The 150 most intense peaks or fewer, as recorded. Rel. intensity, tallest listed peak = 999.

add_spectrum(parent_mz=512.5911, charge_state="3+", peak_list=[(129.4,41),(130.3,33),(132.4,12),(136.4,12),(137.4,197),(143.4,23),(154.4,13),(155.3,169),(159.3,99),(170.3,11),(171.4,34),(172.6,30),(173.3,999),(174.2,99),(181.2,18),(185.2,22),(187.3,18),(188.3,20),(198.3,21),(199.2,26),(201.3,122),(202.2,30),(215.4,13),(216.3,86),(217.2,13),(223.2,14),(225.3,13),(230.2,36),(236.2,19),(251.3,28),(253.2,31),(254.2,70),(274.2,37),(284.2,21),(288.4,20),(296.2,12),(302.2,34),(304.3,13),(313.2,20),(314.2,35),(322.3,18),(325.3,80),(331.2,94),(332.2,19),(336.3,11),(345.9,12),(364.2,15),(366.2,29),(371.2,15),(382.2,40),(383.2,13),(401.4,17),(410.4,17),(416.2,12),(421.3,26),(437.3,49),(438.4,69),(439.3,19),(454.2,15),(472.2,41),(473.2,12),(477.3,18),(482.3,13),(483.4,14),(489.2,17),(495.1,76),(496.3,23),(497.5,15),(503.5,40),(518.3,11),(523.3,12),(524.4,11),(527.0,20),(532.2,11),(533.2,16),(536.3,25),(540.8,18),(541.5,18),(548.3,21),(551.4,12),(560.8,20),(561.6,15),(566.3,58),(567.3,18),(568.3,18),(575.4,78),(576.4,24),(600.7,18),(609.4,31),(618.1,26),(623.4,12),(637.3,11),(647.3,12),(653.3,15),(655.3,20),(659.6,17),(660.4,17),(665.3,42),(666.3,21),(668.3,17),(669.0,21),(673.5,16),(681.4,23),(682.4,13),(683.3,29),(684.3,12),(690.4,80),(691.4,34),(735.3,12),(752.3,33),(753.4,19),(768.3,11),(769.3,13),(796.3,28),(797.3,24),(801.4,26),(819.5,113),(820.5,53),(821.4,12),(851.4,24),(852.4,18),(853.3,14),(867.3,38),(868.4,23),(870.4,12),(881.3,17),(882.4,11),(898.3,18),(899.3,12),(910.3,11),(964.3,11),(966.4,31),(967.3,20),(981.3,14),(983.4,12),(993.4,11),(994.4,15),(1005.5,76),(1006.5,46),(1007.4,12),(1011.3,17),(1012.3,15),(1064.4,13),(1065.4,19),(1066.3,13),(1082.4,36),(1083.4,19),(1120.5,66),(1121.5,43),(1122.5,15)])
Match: SLTNDWEDHLAVK[+8.0142]
Estimated confidence: 0.99
Also possible: n/a
Modified residues: a heavy SILAC label on K13 | Molecular formula: C61[13C]6H102N16[15N]2O23 | Error: +0.5 ppm | Matched intensity: 42% | Neutral mass: 1534.751 Da
Peak identities:
y1: 155.3
y2: 254.2
y3: 325.3
y4: 438.4
y5: 575.4
y6: 690.4
y7: 819.5
y8: 1005.5
y9^2: 560.8
b2: 201.3
b3: 302.2
y4-NH3: 421.3
b3-H2O: 284.2
a2: 173.3
a3: 274.2
W immonium: 159.3
y4+i: 439.3
y5+i: 576.4
y7+i: 820.5
y8+i: 1006.5

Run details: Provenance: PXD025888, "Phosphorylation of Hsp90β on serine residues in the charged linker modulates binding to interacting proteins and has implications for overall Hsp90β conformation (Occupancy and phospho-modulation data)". Sample organism: Homo sapiens. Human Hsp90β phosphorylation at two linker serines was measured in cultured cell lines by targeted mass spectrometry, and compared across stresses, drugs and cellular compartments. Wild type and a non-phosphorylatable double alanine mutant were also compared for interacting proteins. Spectra from Orbitrap Fusion. Fragment masses are of low resolution, good to about 0.5 m/z.